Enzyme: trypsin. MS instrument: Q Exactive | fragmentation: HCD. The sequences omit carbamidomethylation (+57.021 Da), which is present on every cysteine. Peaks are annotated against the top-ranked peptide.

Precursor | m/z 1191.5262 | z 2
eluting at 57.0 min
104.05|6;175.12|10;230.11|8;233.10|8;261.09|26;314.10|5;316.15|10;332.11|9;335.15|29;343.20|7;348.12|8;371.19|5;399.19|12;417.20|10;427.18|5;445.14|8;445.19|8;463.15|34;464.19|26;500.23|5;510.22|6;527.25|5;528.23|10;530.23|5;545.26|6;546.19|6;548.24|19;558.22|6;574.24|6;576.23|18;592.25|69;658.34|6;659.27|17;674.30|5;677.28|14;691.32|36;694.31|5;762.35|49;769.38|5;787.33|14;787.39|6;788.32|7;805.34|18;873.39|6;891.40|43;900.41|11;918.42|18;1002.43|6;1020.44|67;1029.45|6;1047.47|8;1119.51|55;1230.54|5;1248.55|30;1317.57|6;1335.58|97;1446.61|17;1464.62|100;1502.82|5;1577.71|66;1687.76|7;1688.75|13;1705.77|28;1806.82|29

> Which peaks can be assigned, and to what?
imm. M 104.05
y1 175.12
int TQ 230.11
a2 233.10
b2 261.09
int ESD-H2O 314.10
int SDL 316.15
int ESD 332.11
y2 335.15
int LTQ 343.20
b3 348.12
int QLQ(deam) 371.19
int SDLT 417.20
b4-H2O 445.14
int ESDL 445.19
b4 463.15
y3 464.19
a5 548.24
b5-H2O 558.22
y4-H2O 574.24
b5 576.23
y4 592.25
b6-H2O 659.27
y5-NH3 674.30
b6 677.28
y5 691.32
y6 762.35
b7-H2O 787.33
b7-NH3 788.32
b7 805.34
y7-H2O 873.39
y7 891.40
b8-H2O 900.41
b8 918.42
y8-H2O 1002.43
y8 1020.44
b9-H2O 1029.45
b9 1047.47
y9 1119.51
y10-H2O 1230.54
y10 1248.55
y11-H2O 1317.57
y11 1335.58
y12-H2O 1446.61
y12 1464.62
y13 1577.71
y14-H2O 1687.76
y14-NH3 1688.75
y14 1705.77
y15 1806.82

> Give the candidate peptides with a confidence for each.
1. MESDLTQLQ(deam)SEVEEAVQECR 0.99